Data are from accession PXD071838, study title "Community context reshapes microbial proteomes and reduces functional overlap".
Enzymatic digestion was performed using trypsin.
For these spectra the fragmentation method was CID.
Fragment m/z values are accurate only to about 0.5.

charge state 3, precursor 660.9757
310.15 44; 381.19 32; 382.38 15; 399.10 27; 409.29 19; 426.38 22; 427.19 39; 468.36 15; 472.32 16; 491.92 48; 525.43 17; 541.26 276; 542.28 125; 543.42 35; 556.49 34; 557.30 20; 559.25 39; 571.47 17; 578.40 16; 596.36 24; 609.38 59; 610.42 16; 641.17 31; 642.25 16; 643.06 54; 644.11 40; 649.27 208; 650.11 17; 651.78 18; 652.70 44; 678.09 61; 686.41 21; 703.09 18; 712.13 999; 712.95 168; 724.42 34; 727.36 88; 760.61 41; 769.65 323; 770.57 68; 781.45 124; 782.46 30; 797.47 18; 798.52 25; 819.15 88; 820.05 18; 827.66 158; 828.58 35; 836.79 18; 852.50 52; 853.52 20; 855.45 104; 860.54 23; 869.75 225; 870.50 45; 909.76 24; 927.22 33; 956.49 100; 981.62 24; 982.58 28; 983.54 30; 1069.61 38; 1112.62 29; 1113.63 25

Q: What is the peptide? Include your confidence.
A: QDTVDVRADEAGDGLEYK (prob. 0.99)

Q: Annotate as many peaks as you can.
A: y2 (310.15), b4-17 (427.19), b5-18 (541.26), b5 (559.25), y5 (609.38), y5+i (610.42), y13(2+) (712.13), y6 (724.42), y14(2+) (769.65), y7 (781.45), y7+i (782.46), y15(2+) (819.15), b16-18(2+) (827.66), y8 (852.50), y8+i (853.52), y16(2+) (869.75), y17(2+) (927.22), y9 (981.62), b9-17 (983.54)